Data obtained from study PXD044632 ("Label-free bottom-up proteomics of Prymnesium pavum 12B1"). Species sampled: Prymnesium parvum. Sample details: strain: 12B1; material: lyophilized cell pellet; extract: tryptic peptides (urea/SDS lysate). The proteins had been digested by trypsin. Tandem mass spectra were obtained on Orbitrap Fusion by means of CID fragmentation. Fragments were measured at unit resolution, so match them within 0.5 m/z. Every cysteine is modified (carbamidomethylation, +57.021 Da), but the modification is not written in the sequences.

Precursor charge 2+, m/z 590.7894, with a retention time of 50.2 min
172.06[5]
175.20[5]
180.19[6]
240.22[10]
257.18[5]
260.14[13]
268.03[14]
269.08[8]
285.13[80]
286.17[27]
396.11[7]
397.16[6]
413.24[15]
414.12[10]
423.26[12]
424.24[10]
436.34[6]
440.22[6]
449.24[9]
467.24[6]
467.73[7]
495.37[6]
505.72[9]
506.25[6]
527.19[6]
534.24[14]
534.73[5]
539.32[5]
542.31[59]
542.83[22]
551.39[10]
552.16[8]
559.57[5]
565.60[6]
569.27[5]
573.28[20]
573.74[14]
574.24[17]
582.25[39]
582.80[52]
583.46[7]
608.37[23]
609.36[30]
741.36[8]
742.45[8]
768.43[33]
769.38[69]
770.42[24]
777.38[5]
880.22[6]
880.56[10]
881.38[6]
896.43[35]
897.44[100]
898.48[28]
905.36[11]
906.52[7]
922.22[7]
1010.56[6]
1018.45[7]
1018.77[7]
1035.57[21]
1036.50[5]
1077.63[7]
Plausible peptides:
- NGLQCGGAYLK (99%)
Mods: only the fixed ones | Precursor error: -5.4 ppm | Intensity explained: 31% | Bonds covered: 7 of 10 | Neutral mass: 1179.564 Da
Fragment assignments:
260.14 → y2+
423.26 → y3+
551.39 → y5+
608.37 → y6+
768.43 → y7+
896.43 → y8+
172.06 → b2+
285.13 → b3+
413.24 → b4+
573.28 → b5+
396.11 → b4-NH3+
741.36 → b8-NH3+
257.18 → a3+
534.24 → y5-NH3+ or y10++
582.25 → parent-H2O++